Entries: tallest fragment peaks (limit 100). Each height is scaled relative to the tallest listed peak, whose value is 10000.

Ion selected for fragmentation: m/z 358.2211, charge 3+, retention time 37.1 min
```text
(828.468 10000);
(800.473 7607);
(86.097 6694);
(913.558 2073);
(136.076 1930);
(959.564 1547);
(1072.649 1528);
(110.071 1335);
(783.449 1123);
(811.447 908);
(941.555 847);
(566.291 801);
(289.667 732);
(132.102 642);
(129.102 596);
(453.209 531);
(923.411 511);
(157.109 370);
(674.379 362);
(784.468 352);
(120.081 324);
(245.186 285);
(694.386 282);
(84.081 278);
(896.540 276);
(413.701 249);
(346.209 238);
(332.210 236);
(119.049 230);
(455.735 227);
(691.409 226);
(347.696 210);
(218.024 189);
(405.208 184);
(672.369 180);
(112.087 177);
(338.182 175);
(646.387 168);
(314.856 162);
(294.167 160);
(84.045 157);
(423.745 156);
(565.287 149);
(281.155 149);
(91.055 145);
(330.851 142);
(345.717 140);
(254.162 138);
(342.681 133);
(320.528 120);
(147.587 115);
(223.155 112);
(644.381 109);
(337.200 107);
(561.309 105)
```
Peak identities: 132.102 is y1; 245.186 is y2; 294.167 is b2; 147.587 is b2(2+); 289.667 is b5(2+); 691.409 is b6; 346.209 is b6(2+); 828.468 is b7; 941.555 is b8; 281.155 is b5-NH3(2+); 674.379 is b6-NH3; 337.200 is b6-H2O(2+); 811.447 is b7-NH3; 800.473 is a7; 913.558 is a8; 1072.649 is parent; 86.097 is L/I immonium; 110.071 is H immonium; 112.087 is R-NH3 immonium
Best candidate: RHAGRLHLL - 0.99
Chemical formula: C47H81N19O10 | Matched intensity: 73% | Bond coverage: 5 of 8 | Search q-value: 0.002 | Source protein: Adhesion G-protein coupled receptor G1 (ADGRG1, Q9Y653) | Protein's organism: Homo sapiens | Neutral mass: 1071.641 Da | Order not fixed by the main ion series: R1-H2, A3-R5

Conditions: Organism: Homo sapiens. Sample details: extract: MHC class I immunoprecipitated peptides. Measurement was carried out with no protease digestion. Source instrument: orbitrap.